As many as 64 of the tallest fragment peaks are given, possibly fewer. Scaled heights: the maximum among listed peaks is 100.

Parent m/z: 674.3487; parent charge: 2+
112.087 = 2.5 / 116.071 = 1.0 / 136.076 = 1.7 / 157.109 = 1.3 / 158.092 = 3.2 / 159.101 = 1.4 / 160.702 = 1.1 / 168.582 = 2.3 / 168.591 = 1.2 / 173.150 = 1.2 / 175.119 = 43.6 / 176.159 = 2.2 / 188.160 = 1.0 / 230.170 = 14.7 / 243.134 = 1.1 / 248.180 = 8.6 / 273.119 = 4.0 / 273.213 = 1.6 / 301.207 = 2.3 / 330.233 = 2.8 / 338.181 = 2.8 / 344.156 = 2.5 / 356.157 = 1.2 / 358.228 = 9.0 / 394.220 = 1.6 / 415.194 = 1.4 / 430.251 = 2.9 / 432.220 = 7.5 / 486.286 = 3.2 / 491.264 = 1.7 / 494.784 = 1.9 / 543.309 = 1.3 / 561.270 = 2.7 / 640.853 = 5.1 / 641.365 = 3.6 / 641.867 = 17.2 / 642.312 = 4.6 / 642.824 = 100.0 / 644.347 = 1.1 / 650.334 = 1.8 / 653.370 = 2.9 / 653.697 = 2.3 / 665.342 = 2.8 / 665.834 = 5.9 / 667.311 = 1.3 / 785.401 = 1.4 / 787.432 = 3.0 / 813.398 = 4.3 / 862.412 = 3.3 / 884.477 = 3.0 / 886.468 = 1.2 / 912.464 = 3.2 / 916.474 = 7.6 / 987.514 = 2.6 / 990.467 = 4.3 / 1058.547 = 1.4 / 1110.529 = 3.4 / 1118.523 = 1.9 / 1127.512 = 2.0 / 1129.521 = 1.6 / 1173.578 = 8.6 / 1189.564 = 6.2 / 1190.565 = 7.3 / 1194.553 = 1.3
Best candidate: [+229.1629]-QQGMLEAADR (confidence 0.99)
Elemental formula: C52[13C]4H95N16[15N]O19S
Theoretical neutral mass: 1346.6815 Da
Share of listed intensity explained: 38%
Bond coverage: 8 of 9
Neutral mass: 1346.683 Da
Order not fixed by the main ion series: M4-L5
Annotated peaks: immonium R-NH3 (112.087); y1-H2O (157.109); y1-NH3 (158.092); y1 (175.119); tag ion (230.170); y2-NH3 (273.119); a1 (330.233); y3-NH3 (344.156); b1 (358.228); y4-NH3 (415.194); y4 (432.220); b2 (486.286); b3 (543.309); p-H2O(2+) (665.342); p-NH3(2+) (665.834); b5 (787.432); y8 (862.412); b6 (916.474); b7 (987.514); y9 (990.467); b8 (1058.547); b9 (1173.578)

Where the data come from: Source organism: Oceanidesulfovibrio marinus. Recorded for this sample: run type: fraction series; strain: CS1; material: cells. Digestion enzyme: trypsin. Fragmentation: HCD; instrument: Q Exactive Plus.